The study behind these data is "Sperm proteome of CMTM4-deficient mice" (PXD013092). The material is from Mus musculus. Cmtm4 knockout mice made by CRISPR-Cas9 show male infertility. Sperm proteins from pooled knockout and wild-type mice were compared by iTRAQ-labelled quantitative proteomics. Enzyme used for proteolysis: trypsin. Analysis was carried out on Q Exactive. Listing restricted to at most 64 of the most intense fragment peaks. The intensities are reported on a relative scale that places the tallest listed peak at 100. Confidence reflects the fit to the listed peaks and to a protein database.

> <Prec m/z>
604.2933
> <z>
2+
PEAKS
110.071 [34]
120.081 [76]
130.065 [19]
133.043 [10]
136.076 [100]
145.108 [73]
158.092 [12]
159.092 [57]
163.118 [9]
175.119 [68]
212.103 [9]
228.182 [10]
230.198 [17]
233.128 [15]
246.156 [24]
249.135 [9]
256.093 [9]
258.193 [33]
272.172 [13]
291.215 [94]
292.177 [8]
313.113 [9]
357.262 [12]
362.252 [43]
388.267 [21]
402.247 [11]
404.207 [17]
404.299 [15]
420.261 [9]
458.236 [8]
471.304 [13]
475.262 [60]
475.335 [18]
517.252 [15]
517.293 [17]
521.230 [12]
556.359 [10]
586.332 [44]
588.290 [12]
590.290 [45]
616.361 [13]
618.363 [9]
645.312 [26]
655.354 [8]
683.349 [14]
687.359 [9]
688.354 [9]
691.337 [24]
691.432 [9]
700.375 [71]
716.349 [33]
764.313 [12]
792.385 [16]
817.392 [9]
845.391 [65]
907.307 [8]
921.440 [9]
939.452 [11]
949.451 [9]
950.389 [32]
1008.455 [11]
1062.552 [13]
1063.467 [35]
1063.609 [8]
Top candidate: [iTRAQ4plex]-LWNEWC[Carbamidomethyl]R [90%]
Modified residues: an iTRAQ 4-plex tag on the N-terminus and carbamidomethylation on C6; Formula: C52[13C]3H78N15[15N]O13S; Precursor error: -0.5 ppm; Matched intensity: 22%; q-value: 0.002; Protein match: Proteasome assembly chaperone 1 (Psmg1, Q9JK23); Species: Mus musculus; Neutral mass: 1206.572 Da; Order not fixed by the main ion series: N3-E4, W5-C6
Marked peaks:
whole tag: 145.108
y_1: 175.119
immonium W: 159.092
b_1: 258.193
y_6: 950.389
a_1: 230.198
y_5: 764.313
y_1-17: 158.092
y_3: 521.230
immonium C(cam): 133.043
b_4: 687.359